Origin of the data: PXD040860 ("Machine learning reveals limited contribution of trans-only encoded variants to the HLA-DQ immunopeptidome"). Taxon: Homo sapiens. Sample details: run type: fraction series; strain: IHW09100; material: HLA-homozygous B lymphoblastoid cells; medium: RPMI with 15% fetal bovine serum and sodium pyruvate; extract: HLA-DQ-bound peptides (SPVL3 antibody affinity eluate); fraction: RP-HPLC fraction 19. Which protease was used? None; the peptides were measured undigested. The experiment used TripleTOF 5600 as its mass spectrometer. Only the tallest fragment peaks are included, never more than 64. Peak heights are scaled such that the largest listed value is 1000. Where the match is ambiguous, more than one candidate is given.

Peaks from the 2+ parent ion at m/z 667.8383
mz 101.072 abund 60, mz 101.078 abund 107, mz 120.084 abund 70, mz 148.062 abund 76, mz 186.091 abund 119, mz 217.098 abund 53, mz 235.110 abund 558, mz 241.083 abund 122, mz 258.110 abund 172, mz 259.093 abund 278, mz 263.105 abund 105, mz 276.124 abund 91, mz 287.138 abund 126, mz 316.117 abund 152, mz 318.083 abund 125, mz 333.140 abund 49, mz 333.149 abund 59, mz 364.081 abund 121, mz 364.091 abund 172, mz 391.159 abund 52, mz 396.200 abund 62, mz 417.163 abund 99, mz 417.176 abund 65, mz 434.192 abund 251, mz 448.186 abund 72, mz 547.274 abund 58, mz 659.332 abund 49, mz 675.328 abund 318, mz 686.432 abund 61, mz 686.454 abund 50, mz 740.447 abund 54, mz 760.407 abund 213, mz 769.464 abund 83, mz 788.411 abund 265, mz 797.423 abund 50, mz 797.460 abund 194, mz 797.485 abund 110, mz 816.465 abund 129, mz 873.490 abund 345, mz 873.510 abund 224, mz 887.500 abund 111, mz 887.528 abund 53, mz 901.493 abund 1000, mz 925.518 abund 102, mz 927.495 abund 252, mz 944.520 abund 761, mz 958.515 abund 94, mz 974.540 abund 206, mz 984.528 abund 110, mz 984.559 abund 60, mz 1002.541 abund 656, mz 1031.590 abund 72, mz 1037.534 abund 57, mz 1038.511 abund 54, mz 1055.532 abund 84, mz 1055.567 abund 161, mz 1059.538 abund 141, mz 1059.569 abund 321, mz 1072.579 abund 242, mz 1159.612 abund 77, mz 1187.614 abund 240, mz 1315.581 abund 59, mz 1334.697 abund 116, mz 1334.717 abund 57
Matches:
#1 DFQGARIITGQE: 99%
Modified residues: none
Calculated monoisotopic mass: 1333.6626 Da
Intensity explained: 73%
Protein's organism: Homo sapiens
Annotation: 148.062 = y1+; 276.124 = y2+; 333.140 = y3+; 434.192 = y4+; 547.274 = y5+; 816.465 = y7+; 887.500 = y8+; 944.520 = y9+; 1072.579 = y10+; 263.105 = b2+; 391.159 = b3+; 448.186 = b4+; 675.328 = b6+; 788.411 = b7+; 901.493 = b8+; 1002.541 = b9+; 1059.569 = b10+; 1187.614 = b11+; 258.110 = y2-H2O+; 259.093 = y2-NH3+; 316.117 = y3-NH3+; 417.163 = y4-NH3+; 927.495 = y9-NH3+; 1055.567 = y10-NH3+; 984.528 = b9-H2O+; 235.110 = a2+; 760.407 = a7+; 873.510 = a8+; 974.540 = a9+; 659.332 = p-NH3++; 186.091 = internal-QG; 287.138 = internal-TGQ; 101.072 = immonium Q; 120.084 = immonium F